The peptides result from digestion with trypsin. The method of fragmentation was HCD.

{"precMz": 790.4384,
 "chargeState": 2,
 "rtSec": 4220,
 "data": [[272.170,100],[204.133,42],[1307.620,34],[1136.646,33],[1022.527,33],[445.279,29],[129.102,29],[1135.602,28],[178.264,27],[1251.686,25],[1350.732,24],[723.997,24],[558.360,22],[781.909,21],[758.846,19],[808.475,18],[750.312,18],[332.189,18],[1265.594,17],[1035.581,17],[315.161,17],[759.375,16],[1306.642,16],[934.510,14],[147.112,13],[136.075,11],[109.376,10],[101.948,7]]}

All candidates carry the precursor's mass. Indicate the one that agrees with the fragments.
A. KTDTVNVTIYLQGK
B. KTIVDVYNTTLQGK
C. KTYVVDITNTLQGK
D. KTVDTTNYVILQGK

The peptide is KTVDTTNYVILQGK (D). Matches (b and y ions) = 7 for A, 6 for B, 6 for C and 10 for D.

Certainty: 99%
Assignments:
129.102	y1-H2O
136.075	imm. Y
147.112	y1
204.133	y2
315.161	y3-NH3
332.189	y3
445.279	y4
558.360	y5
1022.527	b9
1035.581	y9
1135.602	b10
1136.646	y10
1350.732	y12